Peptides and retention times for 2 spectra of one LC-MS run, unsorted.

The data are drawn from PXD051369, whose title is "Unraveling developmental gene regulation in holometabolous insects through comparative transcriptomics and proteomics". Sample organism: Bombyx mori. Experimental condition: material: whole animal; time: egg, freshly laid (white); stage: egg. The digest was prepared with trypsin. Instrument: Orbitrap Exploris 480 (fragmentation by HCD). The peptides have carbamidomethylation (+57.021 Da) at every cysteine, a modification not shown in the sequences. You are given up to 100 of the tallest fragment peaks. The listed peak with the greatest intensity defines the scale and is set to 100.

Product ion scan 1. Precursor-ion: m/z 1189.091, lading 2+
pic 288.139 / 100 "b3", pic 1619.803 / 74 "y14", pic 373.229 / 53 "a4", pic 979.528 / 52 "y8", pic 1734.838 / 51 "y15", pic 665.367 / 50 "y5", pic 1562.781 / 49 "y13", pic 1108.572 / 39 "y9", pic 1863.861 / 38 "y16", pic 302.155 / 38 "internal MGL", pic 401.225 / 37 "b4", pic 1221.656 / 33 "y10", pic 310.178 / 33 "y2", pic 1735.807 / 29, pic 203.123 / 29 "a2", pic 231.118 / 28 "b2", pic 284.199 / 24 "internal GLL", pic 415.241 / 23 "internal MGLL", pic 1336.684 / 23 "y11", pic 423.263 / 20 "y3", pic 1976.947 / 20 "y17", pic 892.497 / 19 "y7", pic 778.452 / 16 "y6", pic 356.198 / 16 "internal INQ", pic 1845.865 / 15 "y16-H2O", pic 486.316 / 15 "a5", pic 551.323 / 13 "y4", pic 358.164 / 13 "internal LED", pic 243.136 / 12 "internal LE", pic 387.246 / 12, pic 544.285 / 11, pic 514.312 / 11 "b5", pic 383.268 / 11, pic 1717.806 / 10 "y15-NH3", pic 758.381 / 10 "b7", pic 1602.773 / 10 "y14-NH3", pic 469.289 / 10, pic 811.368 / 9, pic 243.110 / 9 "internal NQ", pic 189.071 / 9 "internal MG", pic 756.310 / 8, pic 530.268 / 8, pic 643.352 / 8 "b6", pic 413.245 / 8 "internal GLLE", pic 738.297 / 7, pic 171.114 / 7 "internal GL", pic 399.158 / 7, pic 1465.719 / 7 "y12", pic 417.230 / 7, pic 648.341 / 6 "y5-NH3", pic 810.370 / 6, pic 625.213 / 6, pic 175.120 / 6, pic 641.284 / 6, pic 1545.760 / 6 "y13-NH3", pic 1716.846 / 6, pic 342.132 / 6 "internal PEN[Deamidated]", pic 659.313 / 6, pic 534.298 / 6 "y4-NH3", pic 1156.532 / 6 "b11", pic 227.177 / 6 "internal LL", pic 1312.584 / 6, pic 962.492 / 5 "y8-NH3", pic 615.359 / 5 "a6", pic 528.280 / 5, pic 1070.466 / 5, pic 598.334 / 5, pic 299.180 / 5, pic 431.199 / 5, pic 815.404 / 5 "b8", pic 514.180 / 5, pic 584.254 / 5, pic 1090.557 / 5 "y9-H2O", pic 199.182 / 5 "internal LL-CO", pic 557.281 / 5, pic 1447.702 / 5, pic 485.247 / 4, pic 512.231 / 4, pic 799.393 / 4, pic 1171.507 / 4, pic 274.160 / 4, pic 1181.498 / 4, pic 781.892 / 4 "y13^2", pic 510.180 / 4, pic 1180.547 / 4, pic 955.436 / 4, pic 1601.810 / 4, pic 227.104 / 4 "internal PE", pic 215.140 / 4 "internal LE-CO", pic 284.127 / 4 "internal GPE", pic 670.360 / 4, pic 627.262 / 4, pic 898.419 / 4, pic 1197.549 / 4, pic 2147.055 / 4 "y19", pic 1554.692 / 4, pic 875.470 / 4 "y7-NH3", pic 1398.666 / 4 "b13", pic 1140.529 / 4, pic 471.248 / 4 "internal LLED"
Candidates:
- VMGLLEDGPEN[Deamidated]LESNINQLYK | 0.99
Elution time: 112.2 minutes

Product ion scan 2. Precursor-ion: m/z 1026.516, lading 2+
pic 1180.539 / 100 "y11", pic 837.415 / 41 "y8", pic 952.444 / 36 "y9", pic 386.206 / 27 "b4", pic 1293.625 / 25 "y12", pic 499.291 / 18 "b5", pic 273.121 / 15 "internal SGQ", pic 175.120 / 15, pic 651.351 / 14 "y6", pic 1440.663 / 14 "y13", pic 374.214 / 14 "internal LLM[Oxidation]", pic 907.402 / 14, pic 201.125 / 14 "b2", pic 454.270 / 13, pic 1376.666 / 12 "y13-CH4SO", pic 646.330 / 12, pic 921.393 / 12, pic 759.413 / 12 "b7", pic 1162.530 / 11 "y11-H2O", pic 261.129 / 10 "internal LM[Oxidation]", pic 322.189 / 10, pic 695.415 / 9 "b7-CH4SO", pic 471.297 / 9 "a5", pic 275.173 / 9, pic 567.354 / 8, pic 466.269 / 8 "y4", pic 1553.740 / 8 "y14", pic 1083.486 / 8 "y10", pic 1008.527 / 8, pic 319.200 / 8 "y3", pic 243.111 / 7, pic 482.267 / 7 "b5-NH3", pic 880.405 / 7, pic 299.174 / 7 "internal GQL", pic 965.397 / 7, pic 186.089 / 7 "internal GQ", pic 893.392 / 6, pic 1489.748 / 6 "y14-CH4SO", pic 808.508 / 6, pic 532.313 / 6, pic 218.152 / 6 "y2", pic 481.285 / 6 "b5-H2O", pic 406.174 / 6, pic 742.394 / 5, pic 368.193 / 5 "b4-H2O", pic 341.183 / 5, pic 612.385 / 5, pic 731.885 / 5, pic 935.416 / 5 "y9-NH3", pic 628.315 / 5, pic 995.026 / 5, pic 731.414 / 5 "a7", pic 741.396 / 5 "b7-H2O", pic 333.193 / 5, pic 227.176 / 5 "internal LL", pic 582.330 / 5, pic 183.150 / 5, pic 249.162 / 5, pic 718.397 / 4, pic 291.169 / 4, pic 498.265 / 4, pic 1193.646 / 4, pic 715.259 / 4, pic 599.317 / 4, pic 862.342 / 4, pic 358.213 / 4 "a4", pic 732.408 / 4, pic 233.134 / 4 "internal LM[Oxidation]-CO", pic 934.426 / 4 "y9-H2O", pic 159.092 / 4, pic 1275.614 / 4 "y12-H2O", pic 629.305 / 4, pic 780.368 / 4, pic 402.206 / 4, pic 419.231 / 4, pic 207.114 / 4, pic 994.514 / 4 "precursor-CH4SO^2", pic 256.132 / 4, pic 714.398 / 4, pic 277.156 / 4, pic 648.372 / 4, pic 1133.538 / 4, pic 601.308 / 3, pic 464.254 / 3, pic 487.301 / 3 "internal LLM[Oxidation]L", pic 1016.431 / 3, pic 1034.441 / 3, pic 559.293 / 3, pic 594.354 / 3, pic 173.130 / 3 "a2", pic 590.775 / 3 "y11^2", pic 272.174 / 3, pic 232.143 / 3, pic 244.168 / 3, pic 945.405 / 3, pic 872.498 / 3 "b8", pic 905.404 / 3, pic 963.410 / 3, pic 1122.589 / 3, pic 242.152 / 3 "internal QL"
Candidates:
- LSGQLLM[Oxidation]LPMN[Deamidated]GEGQFTAK | 0.99
Elution time: 106.2 minutes